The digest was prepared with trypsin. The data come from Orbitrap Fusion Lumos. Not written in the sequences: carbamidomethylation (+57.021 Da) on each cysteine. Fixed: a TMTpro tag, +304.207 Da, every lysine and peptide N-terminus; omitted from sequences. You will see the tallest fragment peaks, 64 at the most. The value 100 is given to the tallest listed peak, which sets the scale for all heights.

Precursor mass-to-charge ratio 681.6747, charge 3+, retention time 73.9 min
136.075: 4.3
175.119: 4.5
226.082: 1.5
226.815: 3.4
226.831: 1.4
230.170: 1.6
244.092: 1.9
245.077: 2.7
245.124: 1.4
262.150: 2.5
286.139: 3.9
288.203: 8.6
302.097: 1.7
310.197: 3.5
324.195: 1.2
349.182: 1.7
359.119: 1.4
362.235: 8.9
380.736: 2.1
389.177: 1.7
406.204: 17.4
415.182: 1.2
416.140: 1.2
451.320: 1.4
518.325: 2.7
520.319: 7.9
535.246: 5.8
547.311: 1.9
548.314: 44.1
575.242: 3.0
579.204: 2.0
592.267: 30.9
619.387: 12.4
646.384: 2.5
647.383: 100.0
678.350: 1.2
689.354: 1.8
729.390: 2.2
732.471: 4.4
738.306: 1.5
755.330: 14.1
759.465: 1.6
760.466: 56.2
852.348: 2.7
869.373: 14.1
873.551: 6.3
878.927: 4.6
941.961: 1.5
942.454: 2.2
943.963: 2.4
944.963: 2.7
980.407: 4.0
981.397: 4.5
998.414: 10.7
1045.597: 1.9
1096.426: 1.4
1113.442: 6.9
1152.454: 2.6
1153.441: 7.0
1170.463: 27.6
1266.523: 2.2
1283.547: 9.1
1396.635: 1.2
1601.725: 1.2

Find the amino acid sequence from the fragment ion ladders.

The neutral mass calculated from the precursor m/z 681.6747 and charge 3+ is 2042.002 Da.

y ladder as read from the C-terminus, with water plus a proton (19.018) as the base:
y1 175.119: +156.101 = R
y2 262.150: +87.031 = S
y3 349.182: +87.032 = S
y4 406.204: +57.022 = G
y5 535.246: +129.042 = E
y6 592.267: +57.021 = G
y7 755.330: +163.063 = Y
y8 869.373: +114.043 = N
y9 998.414: +129.041 = E
y10 1113.442: +115.028 = D
y11 1170.463: +57.021 = G
y12 1283.547: +113.084 = L/I
y13 1396.635: +113.088 = L/I
Remainder from the last y ion to MH+: 646.37 = maybe R + W, after taking off the terminal +304.21; order not shown

The b ladder begins at 1.007 (a proton) and is read from the N-terminus:
b1 362.235: +361.228 = G with the terminal +304.21
b2 548.314: +186.079 = W
b3 647.383: +99.069 = V
b4 760.466: +113.083 = L/I
b5 873.551: +113.085 = L/I
b7 1045.597: +172.046 = maybe D + G; order not shown

matched_peptide = GWVIIGDENYGEGSSR; calculated_mass = 2042.003 Da. Caveat: nothing in these steps tells L from I.

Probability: 99%
Peaks accounted for: 136.075 Y immonium; 175.119 y1; 226.082 internal EN-H2O; 244.092 internal EN; 245.077 internal DE; 245.124 y2-NH3; 262.150 y2; 286.139 internal IGD; 302.097 internal GDE; 349.182 y3; 359.119 internal DEN; 362.235 b1; 389.177 y4-NH3; 406.204 y4; 415.182 internal IGDE; 416.140 internal GDEN; 520.319 a2; 535.246 y5; 548.314 b2; 575.242 y6-NH3; 592.267 y6; 619.387 a3; 647.383 b3; 732.471 a4; 738.306 y7-NH3; 755.330 y7; 760.466 b4; 852.348 y8-NH3; 869.373 y8; 873.551 b5; 980.407 y9-H2O; 981.397 y9-NH3; 998.414 y9; 1045.597 b7; 1113.442 y10; 1152.454 y11-H2O; 1153.441 y11-NH3; 1170.463 y11; 1266.523 y12-NH3; 1283.547 y12; 1396.635 y13